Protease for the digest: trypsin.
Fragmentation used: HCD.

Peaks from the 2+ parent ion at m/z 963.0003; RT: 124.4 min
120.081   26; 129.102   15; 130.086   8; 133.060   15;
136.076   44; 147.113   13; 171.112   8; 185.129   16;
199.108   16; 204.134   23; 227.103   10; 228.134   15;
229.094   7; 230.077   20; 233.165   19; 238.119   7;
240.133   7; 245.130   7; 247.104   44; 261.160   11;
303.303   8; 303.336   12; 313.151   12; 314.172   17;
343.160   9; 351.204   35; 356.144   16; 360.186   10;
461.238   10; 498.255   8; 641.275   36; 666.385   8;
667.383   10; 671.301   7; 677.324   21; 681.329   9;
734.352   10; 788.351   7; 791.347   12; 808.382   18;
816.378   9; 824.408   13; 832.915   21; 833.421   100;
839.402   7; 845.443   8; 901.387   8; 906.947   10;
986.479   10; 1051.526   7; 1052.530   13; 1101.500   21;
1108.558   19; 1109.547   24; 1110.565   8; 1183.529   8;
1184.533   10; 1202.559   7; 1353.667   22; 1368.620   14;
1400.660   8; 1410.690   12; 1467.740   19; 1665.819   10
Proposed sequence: LFPTGGPFGGNDVTTIFGK
How sure: 90%
Monoisotopic mass: 1923.9731 Da | Precursor error: +6.7 ppm | Share of listed intensity explained: 24% | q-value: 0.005 | Order not fixed by the main ion series: L1-F2, P3-F8, G10-V13, T14-I16
Explained peaks: 147.113 is y1 | 204.134 is y2 | 351.204 is y3 | 666.385 is y6 | 1051.526 is y10 | 1108.558 is y11 | 832.915 is y17^2 | 261.160 is b2 | 129.102 is y1-18 | 130.086 is y1-17 | 824.408 is y17-17^2 | 233.165 is a2 | 229.094 is int(GGN) | 313.151 is int(PTGG) | 120.081 is imm F